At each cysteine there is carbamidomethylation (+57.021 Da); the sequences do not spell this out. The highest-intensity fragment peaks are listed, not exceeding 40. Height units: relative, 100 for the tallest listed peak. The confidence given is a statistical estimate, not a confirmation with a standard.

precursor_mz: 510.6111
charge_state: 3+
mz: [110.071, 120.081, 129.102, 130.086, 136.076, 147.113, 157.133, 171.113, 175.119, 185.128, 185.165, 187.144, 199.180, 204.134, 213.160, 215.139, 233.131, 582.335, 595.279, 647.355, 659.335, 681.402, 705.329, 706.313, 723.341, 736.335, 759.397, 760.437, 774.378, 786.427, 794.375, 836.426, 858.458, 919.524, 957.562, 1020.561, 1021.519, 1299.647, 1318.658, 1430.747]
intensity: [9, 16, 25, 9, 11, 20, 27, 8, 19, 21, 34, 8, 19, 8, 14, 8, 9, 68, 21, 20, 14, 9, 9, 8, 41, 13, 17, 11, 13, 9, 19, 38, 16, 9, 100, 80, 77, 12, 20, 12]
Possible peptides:
* VLEGANQHVPPNVR [90%]
Molecular formula: C66H108N22O20; Calculated mass: 1528.8110 Da; Mass error: +0.3 ppm; Cleavages seen: 5 of 13; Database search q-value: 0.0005; Neutral mass: 1528.811 Da
Fragment annotation:
582.335: y5
185.165: a2
175.119: y1
213.160: b2
659.335: y12 2+
1299.647: y12-H2O
1430.747: y13
110.071: Imm-H
681.402: y6

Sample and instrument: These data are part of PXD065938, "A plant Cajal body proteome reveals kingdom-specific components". The biological material was derived from Nicotiana benthamiana. Sample details: material: leaf nuclear fractions and isolated Cajal bodies; extract: fluorescence-activated sorted nuclei and particles, crosslink reversed; method: label-free, Orbitrap Exploris 480, top20 HCD; pooled peak list. The proteins underwent trypsin digestion. Fragments with a clear isotope pattern were recalculated as singly charged ions.